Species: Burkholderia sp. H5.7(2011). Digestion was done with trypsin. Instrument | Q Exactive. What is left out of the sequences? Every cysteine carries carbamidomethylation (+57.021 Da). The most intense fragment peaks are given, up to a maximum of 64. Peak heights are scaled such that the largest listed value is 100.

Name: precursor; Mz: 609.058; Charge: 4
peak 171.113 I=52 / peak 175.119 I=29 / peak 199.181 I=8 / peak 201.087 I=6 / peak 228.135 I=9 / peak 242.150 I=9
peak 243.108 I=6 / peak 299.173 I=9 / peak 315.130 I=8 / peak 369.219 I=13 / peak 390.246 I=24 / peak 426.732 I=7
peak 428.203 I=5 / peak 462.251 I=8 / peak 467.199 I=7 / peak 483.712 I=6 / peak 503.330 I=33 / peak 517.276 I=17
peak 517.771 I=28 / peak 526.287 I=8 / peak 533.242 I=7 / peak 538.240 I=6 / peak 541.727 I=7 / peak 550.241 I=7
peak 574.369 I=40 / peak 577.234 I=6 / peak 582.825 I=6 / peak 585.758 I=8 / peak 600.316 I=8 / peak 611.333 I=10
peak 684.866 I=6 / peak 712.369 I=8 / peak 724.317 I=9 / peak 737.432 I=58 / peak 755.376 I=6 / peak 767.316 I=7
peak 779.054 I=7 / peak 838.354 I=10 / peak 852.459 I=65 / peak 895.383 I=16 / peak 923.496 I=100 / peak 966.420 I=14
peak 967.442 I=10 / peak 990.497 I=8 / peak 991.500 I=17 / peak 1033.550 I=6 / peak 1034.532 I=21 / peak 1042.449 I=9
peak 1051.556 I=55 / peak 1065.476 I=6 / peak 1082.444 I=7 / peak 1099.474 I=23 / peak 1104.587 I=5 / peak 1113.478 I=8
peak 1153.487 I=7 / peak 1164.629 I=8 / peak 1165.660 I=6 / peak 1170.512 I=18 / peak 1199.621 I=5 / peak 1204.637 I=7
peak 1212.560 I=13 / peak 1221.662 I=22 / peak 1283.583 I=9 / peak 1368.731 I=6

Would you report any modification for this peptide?
No, none.

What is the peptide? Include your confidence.
QAGDGAHWNQFGLQADYALSKR, fairly high

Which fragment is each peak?
GL internal at 171.113, y1 at 175.119, LQ internal at 242.150, NQ internal at 243.108, GLQ internal at 299.173, QAD internal at 315.130, y6²⁺ at 369.219, y3 at 390.246, y7²⁺ at 426.732, y8²⁺ at 462.251, y4 at 503.330, y9-H2O²⁺ at 517.276, y9-NH3²⁺ at 517.771, y5 at 574.369, y10²⁺ at 582.825, y11²⁺ at 611.333, y12²⁺ at 684.866, y6 at 737.432, y7 at 852.459, y8 at 923.496, y9-H2O at 1033.550, y9-NH3 at 1034.532, y9 at 1051.556, y10 at 1164.629, y11-NH3 at 1204.637, y11 at 1221.662, y12 at 1368.731

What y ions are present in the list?
y1, y3, y4, y5, y6, y7, y8, y9, y10, y11 and y12.

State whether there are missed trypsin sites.
Yes; the enzyme missed 1, after K21.

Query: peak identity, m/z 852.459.
m/z 852.459 = y7; the last 7 residues (DYALSKR), charge 1+.

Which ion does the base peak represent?
It is y8 at m/z 923.496: the last 8 residues (ADYALSKR), charge 1+.